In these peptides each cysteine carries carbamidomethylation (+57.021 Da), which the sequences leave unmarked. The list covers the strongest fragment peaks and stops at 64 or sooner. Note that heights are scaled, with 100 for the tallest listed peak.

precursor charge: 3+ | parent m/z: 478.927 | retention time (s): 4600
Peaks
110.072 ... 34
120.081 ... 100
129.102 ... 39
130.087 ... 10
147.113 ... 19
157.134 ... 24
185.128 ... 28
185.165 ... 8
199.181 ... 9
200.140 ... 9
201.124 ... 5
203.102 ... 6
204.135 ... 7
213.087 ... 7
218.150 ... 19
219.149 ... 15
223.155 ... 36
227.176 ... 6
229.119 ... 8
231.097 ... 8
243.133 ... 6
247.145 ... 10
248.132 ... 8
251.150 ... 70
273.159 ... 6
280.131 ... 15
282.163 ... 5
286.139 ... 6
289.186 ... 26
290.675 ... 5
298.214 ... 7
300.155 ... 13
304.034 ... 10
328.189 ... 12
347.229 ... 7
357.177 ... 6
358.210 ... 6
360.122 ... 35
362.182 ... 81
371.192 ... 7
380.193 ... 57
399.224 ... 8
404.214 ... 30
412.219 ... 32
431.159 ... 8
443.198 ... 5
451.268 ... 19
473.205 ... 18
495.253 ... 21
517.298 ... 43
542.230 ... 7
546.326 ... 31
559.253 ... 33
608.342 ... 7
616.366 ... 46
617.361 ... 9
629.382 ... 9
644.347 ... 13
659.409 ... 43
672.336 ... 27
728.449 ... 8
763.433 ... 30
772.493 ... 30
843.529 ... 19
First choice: KAPDM[Oxidation]IFVIDAAK (high)
PTMs: oxidation on M5
Monoisotopic mass: 1433.7588 Da
Matched intensity: 49%
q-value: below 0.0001
Source protein: Small ribosomal subunit protein uS2 (rpsB, A0AAI8QG63)
Residues: 154-166
Order not shown by the fragments: K1-A2, P3-D4
Interpreted peaks: 120.081 immonium F; 129.102 y1-H2O+; 130.087 y1-NH3+; 147.113 y1+; 200.140 b2+; 201.124 y2-NH3+; 218.150 y2+; 280.131 b5++; 289.186 y3+; 300.155 int IDA; 328.189 int VID; 360.122 int PDM[Oxidation]; 371.192 int IDAA; 399.224 int VIDA; 404.214 y4+; 412.219 b4+; 431.159 int APDM[Oxidation]; 473.205 int PDM[Oxidation]I; 495.253 b5-CH4SO+; 517.298 y5+; 542.230 b5-NH3+; 559.253 b5+; 608.342 b6-CH4SO+; 616.366 y6+; 644.347 a6+; 672.336 b6+; 763.433 y7+

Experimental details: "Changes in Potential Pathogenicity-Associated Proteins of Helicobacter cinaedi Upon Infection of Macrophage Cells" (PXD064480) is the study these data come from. Sample source (organism): Helicobacter cinaedi CCUG 18818 = ATCC BAA-847. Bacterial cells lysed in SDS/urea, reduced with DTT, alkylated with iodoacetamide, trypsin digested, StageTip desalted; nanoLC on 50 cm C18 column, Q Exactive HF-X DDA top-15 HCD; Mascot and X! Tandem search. The sample: strain: ATCC BAA-847. Peptides were generated by digestion with trypsin.